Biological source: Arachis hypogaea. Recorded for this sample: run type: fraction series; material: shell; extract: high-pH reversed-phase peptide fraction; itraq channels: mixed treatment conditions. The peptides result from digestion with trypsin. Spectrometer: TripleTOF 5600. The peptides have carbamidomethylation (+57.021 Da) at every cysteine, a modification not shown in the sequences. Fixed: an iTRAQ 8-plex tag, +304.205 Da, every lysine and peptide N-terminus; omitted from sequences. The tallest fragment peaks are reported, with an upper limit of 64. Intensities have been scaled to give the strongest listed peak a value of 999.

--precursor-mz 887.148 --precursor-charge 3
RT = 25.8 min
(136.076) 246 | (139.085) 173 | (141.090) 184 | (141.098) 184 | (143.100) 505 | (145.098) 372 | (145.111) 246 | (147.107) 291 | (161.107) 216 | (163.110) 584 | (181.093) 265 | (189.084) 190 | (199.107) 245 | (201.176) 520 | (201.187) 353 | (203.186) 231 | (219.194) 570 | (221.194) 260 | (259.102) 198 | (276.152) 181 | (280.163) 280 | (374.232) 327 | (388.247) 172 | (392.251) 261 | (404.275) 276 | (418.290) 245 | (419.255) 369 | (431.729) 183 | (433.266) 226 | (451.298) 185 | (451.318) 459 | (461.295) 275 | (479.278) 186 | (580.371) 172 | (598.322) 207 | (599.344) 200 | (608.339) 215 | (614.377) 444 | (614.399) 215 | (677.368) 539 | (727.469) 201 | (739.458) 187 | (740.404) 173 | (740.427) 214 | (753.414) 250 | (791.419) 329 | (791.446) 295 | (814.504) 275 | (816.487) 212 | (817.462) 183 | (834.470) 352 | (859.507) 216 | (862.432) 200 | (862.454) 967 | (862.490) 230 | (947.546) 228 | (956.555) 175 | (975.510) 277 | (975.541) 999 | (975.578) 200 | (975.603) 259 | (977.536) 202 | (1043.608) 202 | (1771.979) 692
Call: SLGDNAIPTVQSESAASLYK
P(correct): 99%
Close rivals: none
Modified residues: only the fixed ones
Elemental formula: C102[13C]14H191N29[15N]2O39
Theoretical neutral mass: 2658.4326 Da
Bond coverage: 11 of 19
Source protein: Uncharacterized protein (Ahy_A03g010220, A0A445DLL9)
Protein positions: 917-936
Organism: Arachis hypogaea
Measured neutral mass: 2658.422 Da
Ion assignments: 136.076 -> imm Y; 392.251 -> b1; 451.318 -> y1; 614.377 -> y2; 677.368 -> b4; 727.469 -> y3; 791.419 -> b5; 814.504 -> y4; 862.454 -> b6; 947.546 -> a7; 956.555 -> y6; 975.541 -> b7; 1043.608 -> y7